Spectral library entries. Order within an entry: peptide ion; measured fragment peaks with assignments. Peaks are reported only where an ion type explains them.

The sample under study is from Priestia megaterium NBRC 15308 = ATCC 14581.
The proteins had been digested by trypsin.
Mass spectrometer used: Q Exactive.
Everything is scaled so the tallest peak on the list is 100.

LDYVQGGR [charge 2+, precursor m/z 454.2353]
101.071	17	imm(Q)
112.087	12	imm(R-NH3)
136.076	100	imm(Y)
211.107	9	b(2)-H2O
229.118	18	b(2)
232.141	6	y(2)
289.162	19	y(3)
399.208	15	y(4)-H2O
400.193	13	y(4)-NH3
417.219	64	y(4)
516.288	33	y(5)
679.351	32	y(6)
794.379	16	y(7)
Est. probability: 0.99

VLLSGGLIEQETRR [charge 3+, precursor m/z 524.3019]
112.087	9	imm(R-NH3)
143.118	5	int. GL-CO
157.108	6	y(1)-H2O
158.093	12	y(1)-NH3
171.113	6	int. GL
173.128	15	int. LS-CO
175.119	73	y(1)
185.165	86	a(2)
201.123	8	int. LS
202.082	10	int. SGG
213.159	34	b(2)
228.134	6	int. GGL
315.166	16	int. LSGG
345.186	9	y(5)(2+)
432.266	5	y(3)
672.343	11	y(5)-NH3
801.383	25	y(6)-NH3
914.471	13	y(7)-NH3
1141.588	5	y(10)-NH3
1158.624	20	y(10)
1245.654	60	y(11)
1340.718	14	y(12)-H2O
1358.738	100	y(12)
1471.822	15	y(13)
Est. probability: 0.99